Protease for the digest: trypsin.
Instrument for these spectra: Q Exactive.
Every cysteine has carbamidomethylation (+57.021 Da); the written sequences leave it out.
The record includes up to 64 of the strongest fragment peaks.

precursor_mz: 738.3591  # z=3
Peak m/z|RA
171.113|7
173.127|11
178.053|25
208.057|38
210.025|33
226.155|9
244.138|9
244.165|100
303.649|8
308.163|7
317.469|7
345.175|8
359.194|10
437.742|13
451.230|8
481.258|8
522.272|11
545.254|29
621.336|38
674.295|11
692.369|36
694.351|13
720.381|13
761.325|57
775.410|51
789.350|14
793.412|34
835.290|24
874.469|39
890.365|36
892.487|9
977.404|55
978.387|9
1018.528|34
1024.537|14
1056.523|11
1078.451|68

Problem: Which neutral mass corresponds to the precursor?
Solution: Subtract 1.00728 from the m/z and multiply the result by 3: 2212.055 Da.

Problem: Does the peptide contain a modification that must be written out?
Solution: No, none.

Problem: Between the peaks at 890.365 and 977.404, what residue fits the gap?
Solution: The peaks are 87.039 apart, matching serine (S) with residue mass 87.032.

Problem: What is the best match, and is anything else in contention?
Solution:
1. VVHDAVATVSGVTSESEGEDPK (0.99)

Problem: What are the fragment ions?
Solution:
y2	244.17
y3	359.19
y5	545.25
y6	674.30
y7	761.33
y8	890.37
y9	977.40
y10	1078.45
b4	451.23
b5	522.27
b6	621.34
b7	692.37
b8	793.41
b9	892.49
y2-H2O	226.16
b8-H2O	775.41
b9-H2O	874.47
b9-H2O^2+	437.74
b10-H2O^2+	481.26
b11-H2O	1018.53
internal AV	171.11
internal TVSG	345.18

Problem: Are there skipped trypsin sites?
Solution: Count: 0.

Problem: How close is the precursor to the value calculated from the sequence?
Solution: Calc. m/z 738.3571, error +2.7 ppm.

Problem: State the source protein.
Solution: SpoIIIJ-associated protein (RAM_48010, A0A9R0PGQ1), residues 154 to 175.

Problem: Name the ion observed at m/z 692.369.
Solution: Assignment for m/z 692.369: b7, i.e. the first 7 residues (VVHDAVA), charge 1+.